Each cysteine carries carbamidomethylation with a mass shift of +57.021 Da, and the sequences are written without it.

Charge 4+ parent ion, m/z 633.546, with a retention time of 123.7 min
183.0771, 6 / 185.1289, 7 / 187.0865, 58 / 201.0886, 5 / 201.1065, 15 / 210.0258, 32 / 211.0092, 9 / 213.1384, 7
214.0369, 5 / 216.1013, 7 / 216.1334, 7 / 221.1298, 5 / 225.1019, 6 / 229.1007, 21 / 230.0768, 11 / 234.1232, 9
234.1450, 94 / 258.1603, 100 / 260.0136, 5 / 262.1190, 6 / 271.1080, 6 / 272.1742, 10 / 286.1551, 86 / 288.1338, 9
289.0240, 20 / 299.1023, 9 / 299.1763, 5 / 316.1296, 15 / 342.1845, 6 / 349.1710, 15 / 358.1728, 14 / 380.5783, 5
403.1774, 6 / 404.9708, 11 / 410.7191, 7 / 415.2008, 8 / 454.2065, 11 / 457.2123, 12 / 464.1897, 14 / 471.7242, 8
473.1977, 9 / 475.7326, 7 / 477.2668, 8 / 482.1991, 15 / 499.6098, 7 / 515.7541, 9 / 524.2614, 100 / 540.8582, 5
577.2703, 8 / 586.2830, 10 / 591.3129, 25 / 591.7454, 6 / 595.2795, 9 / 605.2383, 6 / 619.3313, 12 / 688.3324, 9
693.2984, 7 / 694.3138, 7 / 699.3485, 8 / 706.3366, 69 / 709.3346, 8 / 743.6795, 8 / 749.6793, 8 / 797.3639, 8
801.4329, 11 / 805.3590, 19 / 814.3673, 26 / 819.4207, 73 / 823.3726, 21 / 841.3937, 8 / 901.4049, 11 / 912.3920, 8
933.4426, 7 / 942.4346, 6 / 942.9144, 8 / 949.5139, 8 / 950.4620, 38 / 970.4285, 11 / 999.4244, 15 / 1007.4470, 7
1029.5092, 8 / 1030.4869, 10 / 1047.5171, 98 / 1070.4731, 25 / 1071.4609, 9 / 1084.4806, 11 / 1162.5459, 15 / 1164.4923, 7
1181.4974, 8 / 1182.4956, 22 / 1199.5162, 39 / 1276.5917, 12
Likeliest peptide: VWEASGHLNNFNDPMIDNKDSK - 99%
Modified residues: none
Chemical formula: C109H163N31O37S
Calculated mass: 2530.1547 Da
Share of listed intensity explained: 59%
Protein match: Glycine--tRNA ligase (glyQS, P67034)
Position in protein: 73-94
Measured neutral mass: 2530.155 Da
Order not fixed by the main ion series: V1-W2, A4-F11, S21-K22
Fragment assignments:
* 234.1450 = y2
* 349.1710 = y3
* 477.2668 = y4
* 591.3129 = y5
* 706.3366 = y6
* 819.4207 = y7
* 950.4620 = y8
* 475.7326 = y8++
* 1047.5171 = y9
* 524.2614 = y9++
* 1162.5459 = y10
* 1276.5917 = y11
* 286.1551 = b2
* 415.2008 = b3
* 216.1334 = y2-H2O
* 688.3324 = y6-H2O
* 933.4426 = y8-NH3
* 1029.5092 = y9-H2O
* 1030.4869 = y9-NH3
* 942.4346 = y16-H2O++
* 258.1603 = a2
* 183.0771 = int EA-H2O
* 201.0886 = int EA
* 201.1065 = int PM-CO
* 229.1007 = int PM
* 230.0768 = int ND
* 234.1232 = int NF-CO
* 262.1190 = int NF
* 288.1338 = int WE-CO
* 316.1296 = int WE
* 342.1845 = int PMI
* 358.1728 = int DNK
* 457.2123 = int DPMI
* 473.1977 = int DNKD
* 699.3485 = int PMIDNK

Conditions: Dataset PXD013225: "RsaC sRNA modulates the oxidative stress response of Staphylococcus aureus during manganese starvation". Species: Staphylococcus aureus. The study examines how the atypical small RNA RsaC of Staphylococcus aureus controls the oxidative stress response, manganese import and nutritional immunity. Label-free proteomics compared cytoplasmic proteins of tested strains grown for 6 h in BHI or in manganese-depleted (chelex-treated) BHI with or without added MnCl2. The sample: material: cytoplasmic proteins; method: label-free nanoLC-MS/MS. Digestion: trypsin.